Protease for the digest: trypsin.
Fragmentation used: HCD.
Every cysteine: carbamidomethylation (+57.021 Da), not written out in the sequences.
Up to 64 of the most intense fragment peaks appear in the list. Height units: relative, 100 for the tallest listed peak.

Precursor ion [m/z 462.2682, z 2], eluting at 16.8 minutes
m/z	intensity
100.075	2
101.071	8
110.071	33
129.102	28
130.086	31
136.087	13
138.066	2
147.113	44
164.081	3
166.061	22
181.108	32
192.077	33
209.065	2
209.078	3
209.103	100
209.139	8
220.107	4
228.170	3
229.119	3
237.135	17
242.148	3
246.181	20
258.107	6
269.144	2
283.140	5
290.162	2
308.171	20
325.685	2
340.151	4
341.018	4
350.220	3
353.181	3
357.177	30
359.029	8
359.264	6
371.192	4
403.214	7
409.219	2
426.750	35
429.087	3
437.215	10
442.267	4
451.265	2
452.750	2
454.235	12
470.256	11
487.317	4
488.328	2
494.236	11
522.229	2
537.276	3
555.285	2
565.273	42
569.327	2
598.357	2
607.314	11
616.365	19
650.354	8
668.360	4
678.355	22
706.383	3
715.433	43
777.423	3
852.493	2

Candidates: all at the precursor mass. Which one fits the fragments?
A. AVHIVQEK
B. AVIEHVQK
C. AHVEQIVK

Option: C; peptide: AHVEQIVK. Matched b and y ion counts: 6 for A, 4 for B and 14 for C.

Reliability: very strong
Fragment ions: Imm-Q at 101.071 | Imm-H at 110.071 | y1-H2O at 129.102 | y1-NH3 at 130.086 | y1 at 147.113 | a2 at 181.108 | b2 at 209.103 | internal-HV-CO at 209.139 | y2-H2O at 228.170 | internal-VE at 229.119 | internal-HV at 237.135 | internal-QI at 242.148 | y2 at 246.181 | internal-EQ at 258.107 | b5 2+ at 283.140 | b3-H2O at 290.162 | b3 at 308.171 | internal-EQI-H2O at 353.181 | internal-VEQ at 357.177 | y3 at 359.264 | internal-EQI at 371.192 | a4 at 409.219 | y7 2+ at 426.750 | b4 at 437.215 | internal-HVEQ at 494.236 | a5 at 537.276 | b5 at 565.273 | y5-H2O at 598.357 | y5 at 616.365 | b6 at 678.355 | y6 at 715.433 | b7 at 777.423 | y7 at 852.493